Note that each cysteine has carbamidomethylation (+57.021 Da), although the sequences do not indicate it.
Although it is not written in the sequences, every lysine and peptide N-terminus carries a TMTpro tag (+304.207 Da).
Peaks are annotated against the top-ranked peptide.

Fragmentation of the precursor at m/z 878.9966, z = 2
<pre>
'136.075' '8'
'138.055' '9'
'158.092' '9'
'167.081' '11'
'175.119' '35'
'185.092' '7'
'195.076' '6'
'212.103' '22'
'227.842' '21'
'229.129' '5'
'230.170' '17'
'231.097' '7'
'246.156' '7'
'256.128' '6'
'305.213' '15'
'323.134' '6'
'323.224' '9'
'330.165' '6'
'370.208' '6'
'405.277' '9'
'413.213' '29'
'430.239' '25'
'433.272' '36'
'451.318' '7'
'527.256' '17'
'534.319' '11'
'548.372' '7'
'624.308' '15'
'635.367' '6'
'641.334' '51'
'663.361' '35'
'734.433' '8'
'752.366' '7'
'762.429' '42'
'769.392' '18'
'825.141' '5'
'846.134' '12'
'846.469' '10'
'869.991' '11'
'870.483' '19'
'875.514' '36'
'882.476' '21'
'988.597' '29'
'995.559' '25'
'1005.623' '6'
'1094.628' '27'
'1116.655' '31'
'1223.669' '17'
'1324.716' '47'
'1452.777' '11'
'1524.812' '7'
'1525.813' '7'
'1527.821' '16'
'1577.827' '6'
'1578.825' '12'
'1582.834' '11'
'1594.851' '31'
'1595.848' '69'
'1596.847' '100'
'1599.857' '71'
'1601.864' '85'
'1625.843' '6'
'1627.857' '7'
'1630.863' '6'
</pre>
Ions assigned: 175.12 -> y1; 246.16 -> y2; 430.24 -> y4; 641.33 -> y6; 769.39 -> y7; 882.48 -> y8; 995.56 -> y9; 1094.63 -> y10; 1223.67 -> y11; 1324.72 -> y12; 433.27 -> b1; 534.32 -> b2; 663.36 -> b3; 762.43 -> b4; 875.51 -> b5; 988.60 -> b6; 1116.66 -> b7; 158.09 -> y1-NH3; 229.13 -> y2-NH3; 413.21 -> y4-NH3; 527.26 -> y5-NH3; 624.31 -> y6-NH3; 752.37 -> y7-NH3; 405.28 -> a1; 635.37 -> a3; 734.43 -> a4; 869.99 -> parent-H2O^2; 870.48 -> parent-NH3^2; 167.08 -> int PS-H2O; 185.09 -> int PS; 212.10 -> int PN; 231.10 -> int TE; 256.13 -> int PSA; 330.17 -> int TEV; 305.21 -> tag ion
Top candidate: QTEVLLQPNPSAR (almost certain)
Modified residues: only the fixed ones
Elemental formula: C70[13C]7H130N20[15N]2O24
Theoretical neutral mass: 1755.9804 Da
Precursor error: -1.0 ppm
Explained intensity: 55%
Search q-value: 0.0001
Species: Homo sapiens
Measured neutral mass: 1755.979 Da

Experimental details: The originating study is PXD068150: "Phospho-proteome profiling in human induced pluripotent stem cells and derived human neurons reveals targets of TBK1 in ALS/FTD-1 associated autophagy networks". Biological source: Homo sapiens. Conditions of this sample: method: TMTpro 18-plex, Orbitrap HCD MS2. Digested with trypsin. Fragmentation technique: HCD.